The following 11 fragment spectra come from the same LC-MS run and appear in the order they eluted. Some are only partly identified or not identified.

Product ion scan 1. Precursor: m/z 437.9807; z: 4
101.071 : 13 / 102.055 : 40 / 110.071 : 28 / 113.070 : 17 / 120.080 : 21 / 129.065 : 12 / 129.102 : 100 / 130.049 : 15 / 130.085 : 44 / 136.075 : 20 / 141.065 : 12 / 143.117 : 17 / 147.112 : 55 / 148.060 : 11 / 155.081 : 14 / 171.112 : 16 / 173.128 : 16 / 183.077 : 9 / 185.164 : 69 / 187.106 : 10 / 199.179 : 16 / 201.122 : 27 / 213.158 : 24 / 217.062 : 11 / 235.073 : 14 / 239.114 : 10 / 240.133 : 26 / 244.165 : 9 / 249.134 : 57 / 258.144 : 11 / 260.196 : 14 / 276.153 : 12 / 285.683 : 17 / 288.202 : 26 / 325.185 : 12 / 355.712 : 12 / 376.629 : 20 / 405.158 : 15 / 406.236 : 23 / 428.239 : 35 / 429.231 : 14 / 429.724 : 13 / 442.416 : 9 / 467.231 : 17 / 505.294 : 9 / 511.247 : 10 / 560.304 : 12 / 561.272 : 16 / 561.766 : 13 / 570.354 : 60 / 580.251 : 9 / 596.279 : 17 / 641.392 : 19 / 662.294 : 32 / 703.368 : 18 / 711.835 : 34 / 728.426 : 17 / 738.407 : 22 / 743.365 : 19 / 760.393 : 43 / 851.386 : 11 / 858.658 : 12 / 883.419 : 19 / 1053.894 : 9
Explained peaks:
147.112  y1 +K
276.153  y2 +E
560.304  y5 +GNL
883.419  y8 +GHE
561.272  y10(2+) +TH
662.294  y12(2+) +SD
711.835  y13(2+) +V
213.158  b2 +VL
728.426  b7
129.102  y1-H2O
130.085  y1-NH3
258.144  y2-H2O
185.164  a2
102.055  imm E
110.071  imm H
Proposed peptides:
* VLIVSDTHGHEGNLEK with an M+1 precursor [99%]
Bonds covered: 9 of 15
Protein match: Phosphoesterase (GXM18_10430, A0ABX6J9A6)
Location: 3-18
Neutral mass: 1747.894 Da (M+1 peak)

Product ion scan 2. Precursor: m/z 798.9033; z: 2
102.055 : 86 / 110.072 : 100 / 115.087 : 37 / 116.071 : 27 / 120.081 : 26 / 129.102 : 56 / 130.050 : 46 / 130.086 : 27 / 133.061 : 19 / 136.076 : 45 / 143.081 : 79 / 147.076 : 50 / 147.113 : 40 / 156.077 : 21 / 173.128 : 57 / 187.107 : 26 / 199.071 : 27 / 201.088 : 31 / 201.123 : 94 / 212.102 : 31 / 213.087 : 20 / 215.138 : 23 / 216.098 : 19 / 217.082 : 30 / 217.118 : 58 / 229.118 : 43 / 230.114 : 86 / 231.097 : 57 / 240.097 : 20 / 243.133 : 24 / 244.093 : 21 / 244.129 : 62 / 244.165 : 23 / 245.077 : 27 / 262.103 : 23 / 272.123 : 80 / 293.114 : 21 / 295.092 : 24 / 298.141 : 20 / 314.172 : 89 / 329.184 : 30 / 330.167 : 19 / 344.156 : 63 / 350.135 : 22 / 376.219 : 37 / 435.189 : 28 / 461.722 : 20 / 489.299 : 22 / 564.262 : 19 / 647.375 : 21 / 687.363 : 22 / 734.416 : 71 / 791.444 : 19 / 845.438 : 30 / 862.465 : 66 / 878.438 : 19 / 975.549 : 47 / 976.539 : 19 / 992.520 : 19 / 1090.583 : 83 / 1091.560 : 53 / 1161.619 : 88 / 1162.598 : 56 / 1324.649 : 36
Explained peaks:
147.113  y1 +K
376.219  y4 +SAA
489.299  y5 +L
647.375  y7 +SA
734.416  y8 +S
862.465  y9 +Q
975.549  y10 +L
1090.583  y11 +D
1161.619  y12 +A
1324.649  y13 +Y
143.081  b2 +AA
272.123  b3 +E
435.189  b4 +Y
129.102  y1-H2O
130.086  y1-NH3
201.123  y2-NH3
845.438  y9-NH3
115.087  a2
244.129  a3
212.102  int SAA-H2O
230.114  int SAA
329.184  int LQS
350.135  int YAD
102.055  imm E
136.076  imm Y
Proposed peptides:
* AAEYADLQSSALSAAK with an M+1 precursor [99%]
Bonds covered: 11 of 15
Protein match: Carboxyl transferase (GXM18_01745, A0ABX6J658)
Location: 424-439
Neutral mass: 1595.792 Da (M+1 peak)

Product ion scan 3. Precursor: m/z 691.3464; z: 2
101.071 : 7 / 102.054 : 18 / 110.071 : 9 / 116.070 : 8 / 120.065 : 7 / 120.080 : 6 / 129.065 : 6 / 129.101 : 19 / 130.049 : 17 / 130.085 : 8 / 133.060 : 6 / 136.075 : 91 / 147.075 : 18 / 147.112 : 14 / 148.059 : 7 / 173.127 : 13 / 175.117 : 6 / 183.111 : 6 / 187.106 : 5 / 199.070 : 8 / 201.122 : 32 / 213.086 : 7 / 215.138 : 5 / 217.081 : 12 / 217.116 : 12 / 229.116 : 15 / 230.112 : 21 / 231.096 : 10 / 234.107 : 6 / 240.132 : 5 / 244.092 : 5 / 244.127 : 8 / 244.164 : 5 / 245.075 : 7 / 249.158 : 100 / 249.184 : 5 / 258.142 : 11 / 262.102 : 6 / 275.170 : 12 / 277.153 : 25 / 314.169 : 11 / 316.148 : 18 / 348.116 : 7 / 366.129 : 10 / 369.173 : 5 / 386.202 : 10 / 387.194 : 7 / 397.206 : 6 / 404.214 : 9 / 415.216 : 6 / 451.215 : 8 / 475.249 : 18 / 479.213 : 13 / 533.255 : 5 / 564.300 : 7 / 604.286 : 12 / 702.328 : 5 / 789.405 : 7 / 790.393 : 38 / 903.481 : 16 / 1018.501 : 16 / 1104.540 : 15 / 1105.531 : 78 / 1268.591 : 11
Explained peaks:
147.112  y1 +K
275.170  y2 +Q
404.214  y3 +Q[+0.9840]
475.249  y4 +A
604.286  y5 +E
790.393  y7 +VS
903.481  y8 +L
1018.501  y9 +D
1105.531  y10 +S
1268.591  y11 +Y
277.153  b2 +LY
479.213  b4 +SD
129.101  y1-H2O
130.085  y1-NH3
258.142  y2-NH3
386.202  y3-H2O
249.158  a2
451.215  a4
187.106  int VS
199.070  int SE-H2O
201.122  int DL-CO
217.081  int SE
229.116  int DL
316.148  int SDL
348.116  int YSD-H2O
366.129  int YSD
415.216  int SDLV
101.071  imm Q
102.054  imm E
136.075  imm Y
Proposed peptides:
* LYSDLVSEAQ[+0.9840]QK [95%]
Bonds covered: 10 of 11
Protein match: ATPase (GXM18_12065, A0ABX6J7V3)
Location: 41-52
Neutral mass: 1380.678 Da

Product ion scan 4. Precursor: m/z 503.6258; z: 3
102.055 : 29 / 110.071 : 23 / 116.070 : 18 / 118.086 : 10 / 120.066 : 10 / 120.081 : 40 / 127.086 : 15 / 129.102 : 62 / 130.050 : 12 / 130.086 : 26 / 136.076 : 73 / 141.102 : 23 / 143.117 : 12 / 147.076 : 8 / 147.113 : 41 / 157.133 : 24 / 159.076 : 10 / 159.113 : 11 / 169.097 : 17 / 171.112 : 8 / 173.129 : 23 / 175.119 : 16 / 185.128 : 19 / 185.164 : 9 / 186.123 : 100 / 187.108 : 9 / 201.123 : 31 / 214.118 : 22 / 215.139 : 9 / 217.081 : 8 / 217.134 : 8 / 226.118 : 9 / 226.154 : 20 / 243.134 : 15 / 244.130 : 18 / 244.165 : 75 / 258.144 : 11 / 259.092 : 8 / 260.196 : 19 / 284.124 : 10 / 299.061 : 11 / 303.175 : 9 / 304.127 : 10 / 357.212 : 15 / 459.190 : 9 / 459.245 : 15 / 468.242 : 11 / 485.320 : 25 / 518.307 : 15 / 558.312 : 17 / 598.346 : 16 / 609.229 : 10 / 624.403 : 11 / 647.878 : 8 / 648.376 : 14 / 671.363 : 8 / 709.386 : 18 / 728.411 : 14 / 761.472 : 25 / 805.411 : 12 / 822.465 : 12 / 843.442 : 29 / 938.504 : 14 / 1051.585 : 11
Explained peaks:
147.113  y1 +K
244.165  y2 +P
624.403  y6
761.472  y7 +H
598.346  y11(2+)
647.878  y12(2+) +V
214.118  b2 +NV
129.102  y1-H2O
130.086  y1-NH3
226.154  y2-H2O
186.123  a2
258.144  int VGT
357.212  int VVGT
110.071  imm H
136.076  imm Y
648.376  y12(2+) iso1
Proposed peptides:
* NVVGTYLHGPLLPK with an M+1 precursor [90%]
Bonds covered: 6 of 13
Protein match: Lipid II isoglutaminyl synthase (glutamine-hydrolyzing) subunit GatD (gatD, A0ABX6J5M4)
Location: 182-195
Neutral mass: 1507.856 Da (M+1 peak)

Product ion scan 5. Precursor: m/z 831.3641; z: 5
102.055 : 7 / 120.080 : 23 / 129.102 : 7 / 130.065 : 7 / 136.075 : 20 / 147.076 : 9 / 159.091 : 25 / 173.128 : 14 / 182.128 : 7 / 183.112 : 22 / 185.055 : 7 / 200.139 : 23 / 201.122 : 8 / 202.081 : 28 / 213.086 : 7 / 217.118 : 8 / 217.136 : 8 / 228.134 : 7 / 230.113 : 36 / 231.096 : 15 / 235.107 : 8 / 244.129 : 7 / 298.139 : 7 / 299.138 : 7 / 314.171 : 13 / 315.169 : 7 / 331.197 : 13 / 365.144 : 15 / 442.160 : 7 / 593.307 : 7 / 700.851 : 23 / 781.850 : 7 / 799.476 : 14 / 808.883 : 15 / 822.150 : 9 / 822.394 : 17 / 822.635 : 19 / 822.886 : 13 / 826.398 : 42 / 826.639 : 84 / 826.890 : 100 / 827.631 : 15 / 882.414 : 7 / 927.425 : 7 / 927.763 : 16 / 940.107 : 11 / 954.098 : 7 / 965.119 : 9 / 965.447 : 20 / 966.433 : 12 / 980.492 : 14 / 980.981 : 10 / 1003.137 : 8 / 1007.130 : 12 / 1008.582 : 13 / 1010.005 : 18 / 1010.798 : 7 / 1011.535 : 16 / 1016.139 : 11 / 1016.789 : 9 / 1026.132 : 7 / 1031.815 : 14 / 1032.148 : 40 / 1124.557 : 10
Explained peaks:
331.197  y3 +PSK
799.476  y7
1011.535  y9 +PD
593.307  y11(2+) +SS
700.851  y14(2+) +GSA
808.883  y16(2+) +SE
882.414  y17(2+) +F
980.492  y19(2+) +PV
1016.139  y28(3+)
202.081  b2 +SN
365.144  b3 +Y
129.102  y1-H2O
217.118  y2-NH3
314.171  y3-NH3
185.055  b2-NH3
442.160  int YYD
102.055  imm E
120.080  imm F
136.075  imm Y
Proposed peptides:
* SNYYDFNSDNN[+0.9840]NNELSHYPVFSEGSASSPDPDKKPSK with an M+1 precursor [10%]
* SNYYDFNSDN[+0.9840]NNNELSHYPVFSEGSASSPDPDKKPSK with an M+1 precursor [10%]
* SNYYDFN[+0.9840]SDNNNN[+0.9840]ELSHYPVFSEGSASSPDPDKKPSK [5%]
* SNYYDFN[+0.9840]SDNNN[+0.9840]NELSHYPVFSEGSASSPDPDKKPSK [5%]
Neutral mass: 4151.784 Da (M+1 peak)

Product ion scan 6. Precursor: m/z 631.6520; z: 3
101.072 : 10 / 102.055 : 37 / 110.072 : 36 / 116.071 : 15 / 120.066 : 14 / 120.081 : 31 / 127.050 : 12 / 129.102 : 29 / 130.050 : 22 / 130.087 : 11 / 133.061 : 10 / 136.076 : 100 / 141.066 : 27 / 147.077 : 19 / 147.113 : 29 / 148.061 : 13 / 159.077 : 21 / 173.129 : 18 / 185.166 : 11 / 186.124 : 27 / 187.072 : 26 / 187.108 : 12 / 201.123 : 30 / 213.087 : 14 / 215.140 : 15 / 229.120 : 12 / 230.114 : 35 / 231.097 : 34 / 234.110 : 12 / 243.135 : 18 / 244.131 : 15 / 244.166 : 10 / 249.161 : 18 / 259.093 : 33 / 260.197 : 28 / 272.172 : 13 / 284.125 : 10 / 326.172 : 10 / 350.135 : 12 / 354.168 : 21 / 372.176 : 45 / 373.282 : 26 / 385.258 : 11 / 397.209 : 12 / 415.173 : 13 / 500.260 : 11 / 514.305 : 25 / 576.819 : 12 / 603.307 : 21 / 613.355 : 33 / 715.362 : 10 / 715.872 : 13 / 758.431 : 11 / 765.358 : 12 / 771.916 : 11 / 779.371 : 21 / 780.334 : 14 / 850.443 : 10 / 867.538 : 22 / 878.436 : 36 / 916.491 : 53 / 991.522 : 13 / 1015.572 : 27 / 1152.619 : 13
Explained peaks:
272.172  y2 +PR
385.258  y3 +I
514.305  y4 +E
758.431  y6 +MI
916.491  y8 +GT
1015.572  y9 +V
1152.619  y10 +H
576.819  y10(2+)
715.362  y12(2+) +NY
771.916  y13(2+) +I
187.072  b2 +GE
350.135  b3 +Y
159.077  a2
415.173  int NYH
102.055  imm E
110.072  imm H
136.076  imm Y
Proposed peptides:
* GEYINYHVGTMIEIPR with an M+1 precursor [99%]
Bonds covered: 10 of 15
Protein match: Pyruvate, phosphate dikinase (ppdK, A0ABX6JF43)
Location: 733-748
Neutral mass: 1891.934 Da (M+1 peak)

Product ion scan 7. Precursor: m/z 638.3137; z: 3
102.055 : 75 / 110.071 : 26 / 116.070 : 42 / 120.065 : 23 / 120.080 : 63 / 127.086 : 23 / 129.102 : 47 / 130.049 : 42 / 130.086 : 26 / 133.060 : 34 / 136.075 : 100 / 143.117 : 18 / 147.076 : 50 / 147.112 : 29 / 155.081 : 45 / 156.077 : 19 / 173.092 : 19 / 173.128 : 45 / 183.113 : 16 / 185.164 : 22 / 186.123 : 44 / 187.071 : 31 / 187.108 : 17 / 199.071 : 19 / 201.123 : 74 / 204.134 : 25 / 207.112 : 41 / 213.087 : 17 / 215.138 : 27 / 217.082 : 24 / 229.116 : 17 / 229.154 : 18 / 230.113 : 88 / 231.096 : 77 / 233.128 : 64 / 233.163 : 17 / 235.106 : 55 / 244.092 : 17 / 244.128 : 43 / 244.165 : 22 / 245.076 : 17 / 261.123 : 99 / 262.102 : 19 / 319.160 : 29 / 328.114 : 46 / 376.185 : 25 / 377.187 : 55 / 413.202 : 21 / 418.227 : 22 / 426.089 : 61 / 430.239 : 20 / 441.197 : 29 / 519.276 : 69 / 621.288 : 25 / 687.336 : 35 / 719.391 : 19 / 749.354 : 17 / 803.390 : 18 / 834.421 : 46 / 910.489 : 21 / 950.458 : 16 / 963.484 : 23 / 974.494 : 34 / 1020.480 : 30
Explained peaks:
147.112  y1 +K
204.134  y2 +G
319.160  y3 +D
418.227  y4 +V
519.276  y5 +T
719.391  y7 +SI
834.421  y8 +D
1020.480  y10 +GE
235.106  b2 +YA
621.288  b6
129.102  y1-H2O
130.086  y1-NH3
186.123  y2-H2O
187.108  y2-NH3
803.390  b8-H2O
207.112  a2
230.113  int TAG
102.055  imm E
136.075  imm Y
Proposed peptides:
* YALGDTVTAGEDSITVDGK with an M+1 precursor [99%]
Bonds covered: 10 of 18
Protein match: Glyceraldehyde-3-phosphate dehydrogenase (gap, A0ABX6JJX8)
Location: 54-72
Neutral mass: 1911.919 Da (M+1 peak)

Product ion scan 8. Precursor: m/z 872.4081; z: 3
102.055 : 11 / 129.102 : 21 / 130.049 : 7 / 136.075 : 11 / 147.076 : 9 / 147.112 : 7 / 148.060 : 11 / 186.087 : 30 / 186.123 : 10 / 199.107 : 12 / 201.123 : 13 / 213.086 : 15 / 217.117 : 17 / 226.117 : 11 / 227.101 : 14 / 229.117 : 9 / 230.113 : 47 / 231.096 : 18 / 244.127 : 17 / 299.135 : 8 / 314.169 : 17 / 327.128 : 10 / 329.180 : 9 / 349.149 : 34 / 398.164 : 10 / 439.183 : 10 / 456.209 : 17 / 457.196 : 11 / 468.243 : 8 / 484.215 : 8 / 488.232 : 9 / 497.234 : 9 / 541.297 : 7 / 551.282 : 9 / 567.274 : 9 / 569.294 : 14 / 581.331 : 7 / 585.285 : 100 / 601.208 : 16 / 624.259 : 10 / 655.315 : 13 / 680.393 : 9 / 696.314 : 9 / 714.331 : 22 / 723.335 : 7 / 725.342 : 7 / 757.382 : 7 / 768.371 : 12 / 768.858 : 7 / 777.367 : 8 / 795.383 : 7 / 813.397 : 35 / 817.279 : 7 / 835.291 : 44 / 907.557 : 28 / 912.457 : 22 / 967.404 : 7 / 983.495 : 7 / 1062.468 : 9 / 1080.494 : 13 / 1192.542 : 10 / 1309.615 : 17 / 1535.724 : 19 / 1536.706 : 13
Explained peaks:
147.112  y1 +K
488.232  y4 +PED
585.285  y5 +P
714.331  y6 +E
813.397  y7 +V
912.457  y8 +V
983.495  y9 +A
1309.615  y12 +PDN
655.315  y12(2+)
1535.724  y14 +PE
768.371  y14(2+)
186.087  b2 +GQ
349.149  b3 +Y
967.404  b9
1080.494  b10 +I
129.102  y1-H2O
244.127  y2-H2O
567.274  y5-H2O
696.314  y6-H2O
795.383  y7-H2O
199.107  int PE-CO
201.123  int VE-CO
213.086  int PD
226.117  int PAG
227.101  int PE
229.117  int VE
230.113  int AGT
231.096  int TE
327.128  int PDN
398.164  int PDNA
439.183  int PEPD
456.209  int PAGTE
497.234  int PDNAV
569.294  int PAGTEI
624.259  int PEPDNA
102.055  imm E
136.075  imm Y
Proposed peptides:
* GQYYPAGTEIPEPDNAVVEPPEDK [99%]
Bonds covered: 12 of 23
Protein match: Phage protein (GXM18_17895, A0ABX6JED9)
Location: 11-34
Neutral mass: 2614.202 Da

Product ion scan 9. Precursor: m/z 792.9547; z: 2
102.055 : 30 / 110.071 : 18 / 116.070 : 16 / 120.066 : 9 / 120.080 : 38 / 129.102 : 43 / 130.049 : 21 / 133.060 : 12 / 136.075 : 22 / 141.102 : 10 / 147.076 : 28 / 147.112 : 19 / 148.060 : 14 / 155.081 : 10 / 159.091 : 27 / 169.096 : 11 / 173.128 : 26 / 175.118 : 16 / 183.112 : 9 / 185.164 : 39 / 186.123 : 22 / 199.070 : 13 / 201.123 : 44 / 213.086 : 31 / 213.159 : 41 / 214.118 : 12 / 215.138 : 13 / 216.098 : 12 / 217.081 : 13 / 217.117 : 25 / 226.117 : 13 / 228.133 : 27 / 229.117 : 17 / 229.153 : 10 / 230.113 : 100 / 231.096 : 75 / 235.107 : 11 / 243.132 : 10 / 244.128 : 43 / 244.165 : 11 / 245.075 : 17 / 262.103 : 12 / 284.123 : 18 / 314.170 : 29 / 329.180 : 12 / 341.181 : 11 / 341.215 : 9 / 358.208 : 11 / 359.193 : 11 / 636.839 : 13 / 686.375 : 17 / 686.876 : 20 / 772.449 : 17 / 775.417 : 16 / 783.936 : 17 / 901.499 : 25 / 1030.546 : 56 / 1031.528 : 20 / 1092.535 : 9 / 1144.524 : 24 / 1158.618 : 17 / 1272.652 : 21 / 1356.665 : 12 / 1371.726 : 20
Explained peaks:
175.118  y1 +R
772.449  y6
901.499  y7 +E
1030.546  y8 +E
1158.618  y9 +K
1272.652  y10 +N
636.839  y10(2+)
1371.726  y11 +V
686.375  y11(2+)
213.159  b2 +IV
185.164  a2
783.936  precursor-NH3(2+)
102.055  imm E
686.876  y11(2+) iso1
Proposed peptides:
* IVVNKEELEELLR with an M+1 precursor [99%]
Bonds covered: 7 of 12
Protein match: ATPase (GXM18_01960, A0ABX6J2R2)
Location: 29-41
Neutral mass: 1583.895 Da (M+1 peak)

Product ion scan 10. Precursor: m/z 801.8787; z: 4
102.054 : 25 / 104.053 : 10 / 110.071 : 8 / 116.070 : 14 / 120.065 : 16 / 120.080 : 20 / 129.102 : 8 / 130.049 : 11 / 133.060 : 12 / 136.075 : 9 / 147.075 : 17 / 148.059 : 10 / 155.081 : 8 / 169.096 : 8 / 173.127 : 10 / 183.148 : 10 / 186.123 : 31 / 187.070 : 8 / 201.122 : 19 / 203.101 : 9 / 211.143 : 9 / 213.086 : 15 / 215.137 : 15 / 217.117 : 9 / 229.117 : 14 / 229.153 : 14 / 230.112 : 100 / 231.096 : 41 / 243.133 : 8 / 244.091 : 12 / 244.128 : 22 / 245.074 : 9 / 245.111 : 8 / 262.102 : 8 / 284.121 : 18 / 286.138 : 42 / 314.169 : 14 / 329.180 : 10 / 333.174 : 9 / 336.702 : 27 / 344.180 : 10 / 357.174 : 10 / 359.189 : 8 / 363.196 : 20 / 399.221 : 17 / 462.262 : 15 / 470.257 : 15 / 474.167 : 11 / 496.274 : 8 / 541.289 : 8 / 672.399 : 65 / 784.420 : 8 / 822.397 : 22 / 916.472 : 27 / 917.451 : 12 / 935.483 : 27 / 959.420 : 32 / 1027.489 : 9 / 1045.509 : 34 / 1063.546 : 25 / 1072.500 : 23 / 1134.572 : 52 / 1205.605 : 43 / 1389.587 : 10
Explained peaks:
363.196  y3 +TSR
462.262  y4 +V
672.399  y6 +PL
336.702  y6(2+)
916.472  y8 +DE
1045.509  y9 +E
959.420  b8
1072.500  b9 +L
1389.587  b12 +MDA
784.420  y7-NH3
1027.489  y9-H2O
344.180  int TEL
357.174  int INE
102.054  imm E
104.053  imm M
110.071  imm H
136.075  imm Y
Proposed peptides:
* MIHPSYTELMDAINEEGNIEDEPLVTSR with an M+1 precursor [85%]
Bonds covered: 8 of 27
Protein match: DNA-directed RNA polymerase subunit omega (rpoZ, A0ABX6J3U9)
Location: 1-28
Neutral mass: 3203.486 Da (M+1 peak)

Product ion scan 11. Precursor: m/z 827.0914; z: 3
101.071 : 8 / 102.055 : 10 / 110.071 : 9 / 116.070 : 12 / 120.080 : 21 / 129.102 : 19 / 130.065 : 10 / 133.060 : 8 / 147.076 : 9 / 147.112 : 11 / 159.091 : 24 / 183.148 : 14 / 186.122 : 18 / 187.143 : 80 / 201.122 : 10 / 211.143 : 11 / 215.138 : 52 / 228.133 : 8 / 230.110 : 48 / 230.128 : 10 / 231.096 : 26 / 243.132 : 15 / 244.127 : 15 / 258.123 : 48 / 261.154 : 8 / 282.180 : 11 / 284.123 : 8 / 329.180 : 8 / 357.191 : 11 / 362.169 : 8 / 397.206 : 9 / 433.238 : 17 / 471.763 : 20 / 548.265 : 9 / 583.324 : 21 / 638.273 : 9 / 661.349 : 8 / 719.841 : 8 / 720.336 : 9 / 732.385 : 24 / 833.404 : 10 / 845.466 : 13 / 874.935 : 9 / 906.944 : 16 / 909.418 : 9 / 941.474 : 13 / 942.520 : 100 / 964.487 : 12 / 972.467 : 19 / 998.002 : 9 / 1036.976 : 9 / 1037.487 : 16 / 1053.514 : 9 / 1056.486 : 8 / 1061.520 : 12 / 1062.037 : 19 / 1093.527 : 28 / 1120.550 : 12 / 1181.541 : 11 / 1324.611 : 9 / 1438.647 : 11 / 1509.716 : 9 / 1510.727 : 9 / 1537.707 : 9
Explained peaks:
147.112  y1 +K
261.154  y2 +N
433.238  y4 +TA
548.265  y5 +D
661.349  y6 +L
732.385  y7 +A
845.466  y8 +L
942.520  y9 +P
471.763  y9(2+)
941.474  y17(2+)
998.002  y18(2+) +L
1062.037  y19(2+) +Q
258.123  b2 +WA
357.191  b3 +V
1324.611  b11
129.102  y1-H2O
244.127  y2-NH3
1053.514  y19-NH3(2+)
230.128  a2
282.180  int PLA
329.180  int IQS
101.071  imm Q
120.080  imm F
159.091  imm W
Proposed peptides:
* WAVQLIQSNFDNVPLALDTANK with a sodium ion in place of a proton (+21.982 Da); the site is not settled [90%]
Protein match: Dihydropteroate synthase (GXM18_01145, A0ABX6J5X4)
Location: 62-83
Neutral mass: 2478.252 Da

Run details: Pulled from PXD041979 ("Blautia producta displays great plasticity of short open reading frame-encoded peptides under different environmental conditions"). Sample organism: Blautia producta ATCC 27340 = DSM 2950. Sample details: strain: DSM 2950; genome: CP039126; material: cells; time: exponential phase; medium: YCFA; extract: low-molecular-weight fraction, basic depletion (ACN/TEAB). The enzyme used for digestion was trypsin. Fragmentation = HCD.